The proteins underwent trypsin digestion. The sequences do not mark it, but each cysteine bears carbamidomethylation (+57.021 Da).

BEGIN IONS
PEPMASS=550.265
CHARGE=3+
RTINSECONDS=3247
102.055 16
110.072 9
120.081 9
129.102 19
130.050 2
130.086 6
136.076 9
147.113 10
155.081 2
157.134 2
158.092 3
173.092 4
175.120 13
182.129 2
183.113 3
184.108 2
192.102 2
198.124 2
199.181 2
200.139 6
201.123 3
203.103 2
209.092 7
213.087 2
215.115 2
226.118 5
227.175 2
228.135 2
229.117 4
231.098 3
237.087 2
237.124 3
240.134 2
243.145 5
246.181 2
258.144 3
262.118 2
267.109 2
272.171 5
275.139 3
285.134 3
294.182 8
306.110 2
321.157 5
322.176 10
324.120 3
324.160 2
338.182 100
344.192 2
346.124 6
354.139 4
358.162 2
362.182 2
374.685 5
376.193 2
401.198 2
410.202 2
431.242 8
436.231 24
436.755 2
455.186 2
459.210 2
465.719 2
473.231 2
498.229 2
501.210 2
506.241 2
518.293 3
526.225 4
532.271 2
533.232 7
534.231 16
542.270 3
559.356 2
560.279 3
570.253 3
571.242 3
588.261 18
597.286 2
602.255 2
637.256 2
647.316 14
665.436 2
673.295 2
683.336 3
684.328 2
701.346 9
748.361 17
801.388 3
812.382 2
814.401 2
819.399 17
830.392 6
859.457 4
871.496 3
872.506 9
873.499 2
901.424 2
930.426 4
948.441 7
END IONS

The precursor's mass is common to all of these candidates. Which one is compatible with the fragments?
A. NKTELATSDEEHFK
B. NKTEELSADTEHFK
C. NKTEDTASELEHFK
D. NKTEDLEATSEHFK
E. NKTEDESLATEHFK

D, sequence NKTEDLEATSEHFK. b and y ions matched: 8 for A, 8 for B, 9 for C, 19 for D and 10 for E.

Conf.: secure, 99%
Labelled peaks:
mz,ion
102.055,Imm-E
110.072,Imm-H
120.081,Imm-F
129.102,y1-H2O
130.086,y1-NH3
147.113,y1
226.118,b2-NH3
237.124,b4++
243.145,b2
294.182,y2
324.160,y5++
344.192,b3
346.124,internal TED
354.139,internal SEH
358.162,internal EDL
374.685,y6++
401.198,y7-H2O++
410.202,y7++
431.242,y3
455.186,internal TSEH
459.210,internal TEDL
465.719,y8-H2O++
473.231,b4
501.210,internal SEHF
542.270,y4-H2O
560.279,y4
570.253,b5-H2O
571.242,b5-NH3
588.261,b5
647.316,y5
683.336,b6-H2O
684.328,b6-NH3
701.346,b6
748.361,y6
801.388,y7-H2O
812.382,b7-H2O
819.399,y7
830.392,b7
901.424,b8
930.426,y8-H2O
948.441,y8